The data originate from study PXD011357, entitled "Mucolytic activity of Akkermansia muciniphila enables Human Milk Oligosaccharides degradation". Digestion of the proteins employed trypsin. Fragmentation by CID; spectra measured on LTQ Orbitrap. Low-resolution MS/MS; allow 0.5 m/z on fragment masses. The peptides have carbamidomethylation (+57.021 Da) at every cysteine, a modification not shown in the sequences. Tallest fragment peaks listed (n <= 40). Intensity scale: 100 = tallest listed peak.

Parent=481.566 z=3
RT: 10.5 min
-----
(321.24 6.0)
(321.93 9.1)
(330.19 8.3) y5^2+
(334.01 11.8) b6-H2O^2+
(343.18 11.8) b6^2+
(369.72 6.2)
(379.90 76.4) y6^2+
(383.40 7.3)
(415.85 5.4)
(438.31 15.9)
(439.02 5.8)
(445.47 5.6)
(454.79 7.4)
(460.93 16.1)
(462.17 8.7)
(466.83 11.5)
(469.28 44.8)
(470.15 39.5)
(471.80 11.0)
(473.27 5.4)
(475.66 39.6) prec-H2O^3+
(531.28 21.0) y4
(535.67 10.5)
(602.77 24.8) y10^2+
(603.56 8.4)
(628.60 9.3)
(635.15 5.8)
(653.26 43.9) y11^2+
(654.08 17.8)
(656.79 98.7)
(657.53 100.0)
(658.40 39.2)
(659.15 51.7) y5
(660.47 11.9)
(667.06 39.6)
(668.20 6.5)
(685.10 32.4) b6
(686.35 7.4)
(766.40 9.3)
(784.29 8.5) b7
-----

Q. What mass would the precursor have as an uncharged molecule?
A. Subtract 1.00728 from the m/z and multiply the result by 3: 1441.676 Da.

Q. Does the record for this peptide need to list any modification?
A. No modifications to list.

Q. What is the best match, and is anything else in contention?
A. HTGNCDVQDLKR 99%